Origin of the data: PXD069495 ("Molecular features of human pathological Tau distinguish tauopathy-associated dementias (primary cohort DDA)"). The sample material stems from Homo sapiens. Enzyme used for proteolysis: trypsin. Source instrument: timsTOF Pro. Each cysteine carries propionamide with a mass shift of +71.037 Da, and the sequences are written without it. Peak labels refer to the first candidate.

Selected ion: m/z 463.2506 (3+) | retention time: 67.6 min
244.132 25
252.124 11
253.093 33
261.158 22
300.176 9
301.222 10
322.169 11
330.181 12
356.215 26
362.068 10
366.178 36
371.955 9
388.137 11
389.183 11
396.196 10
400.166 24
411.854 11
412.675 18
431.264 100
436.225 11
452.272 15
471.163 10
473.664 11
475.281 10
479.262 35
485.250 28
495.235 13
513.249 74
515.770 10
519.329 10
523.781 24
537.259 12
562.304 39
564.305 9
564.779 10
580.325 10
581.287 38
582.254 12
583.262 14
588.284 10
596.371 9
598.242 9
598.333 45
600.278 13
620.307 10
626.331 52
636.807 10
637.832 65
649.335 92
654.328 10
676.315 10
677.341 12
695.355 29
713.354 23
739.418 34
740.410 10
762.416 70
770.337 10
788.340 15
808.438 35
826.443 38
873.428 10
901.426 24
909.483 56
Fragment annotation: 244.132 -> y2-NH3 | 253.093 -> int DH | 261.158 -> y2 | 366.178 -> int LDH | 389.183 -> int LSMG | 400.166 -> int DHF | 431.264 -> y4 | 479.262 -> b4 | 485.250 -> int HFLS | 513.249 -> int LDHF | 523.781 -> y9 2+ | 562.304 -> y5 | 564.305 -> b10 2+ | 581.287 -> y10 2+ | 598.333 -> a5 | 626.331 -> b5 | 637.832 -> y11 2+ | 649.335 -> y6 | 739.418 -> b6 | 762.416 -> y7 | 808.438 -> b7-H2O | 826.443 -> b7 | 909.483 -> y8
Top candidate: LLDHFLSMGINK
Confidence in the match: 99%
Calculated mass: 1386.7330 Da
Precursor error: -2.1 ppm
Intensity explained: 66%
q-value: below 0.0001
Measured neutral mass: 1386.730 Da